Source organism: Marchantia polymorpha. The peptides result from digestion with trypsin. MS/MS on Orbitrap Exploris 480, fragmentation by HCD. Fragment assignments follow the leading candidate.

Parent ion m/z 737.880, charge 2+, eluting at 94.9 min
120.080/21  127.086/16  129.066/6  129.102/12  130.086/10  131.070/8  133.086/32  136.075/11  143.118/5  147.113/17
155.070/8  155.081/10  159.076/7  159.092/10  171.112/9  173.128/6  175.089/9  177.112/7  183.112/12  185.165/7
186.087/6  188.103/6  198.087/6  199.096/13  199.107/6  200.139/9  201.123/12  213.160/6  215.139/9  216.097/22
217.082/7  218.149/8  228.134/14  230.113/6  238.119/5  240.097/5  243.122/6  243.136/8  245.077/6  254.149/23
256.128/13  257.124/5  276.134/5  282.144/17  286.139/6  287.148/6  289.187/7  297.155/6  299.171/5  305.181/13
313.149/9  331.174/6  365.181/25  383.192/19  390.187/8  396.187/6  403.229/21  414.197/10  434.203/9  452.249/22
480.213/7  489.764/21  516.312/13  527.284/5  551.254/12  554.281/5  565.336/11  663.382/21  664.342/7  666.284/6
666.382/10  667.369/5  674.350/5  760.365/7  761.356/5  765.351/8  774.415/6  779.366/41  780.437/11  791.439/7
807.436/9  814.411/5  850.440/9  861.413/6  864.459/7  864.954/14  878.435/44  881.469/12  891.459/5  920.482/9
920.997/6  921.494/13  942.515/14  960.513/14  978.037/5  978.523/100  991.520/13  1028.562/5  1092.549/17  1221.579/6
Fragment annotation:
y1+ +K	147.113
y3+ +GT	305.181
y4+ +F	452.249
y5+ +L	565.336
y6+ +T	666.382
y8+ +TN	881.469
y9+ +P	978.523
y9++	489.764
b3+ +[Gln->pyro-Glu]-QAV	282.144
b4+ +T	383.192
y1-H2O+	129.102
y1-NH3+	130.086
y9-H2O+	960.513
b4-H2O+	365.181
b5-NH3+	480.213
a2+	155.081
a3+	254.149
int TNP	313.149
int TNPT	414.197
int PTNTL	527.284
int PTNTLF	674.350
imm F	120.080
Putative peptide: [Gln->pyro-Glu]-QAVTNPTNTLFGTK
Match confidence: 0.99
Share of listed intensity explained: 34%
Bonds covered: 9 of 13
Protein: Uncharacterized protein (AXG93_1962s1700, A0A176WF98)
Protein positions: 121-134
Precursor neutral mass: 1473.745 Da
Likely co-fragmented peptide: LGEHNIDVLEGNEQFINAAK (3+), giving b2+ 171.112, y2+ 218.149, y3+ 289.187, y4+ 403.229, y5+ 516.312, b5+ 551.254, y6+ 663.382, b6+ 664.342, b7+ 779.366, y7+ 791.439, b8+ 878.435, y8+ 920.482, b9+ 991.520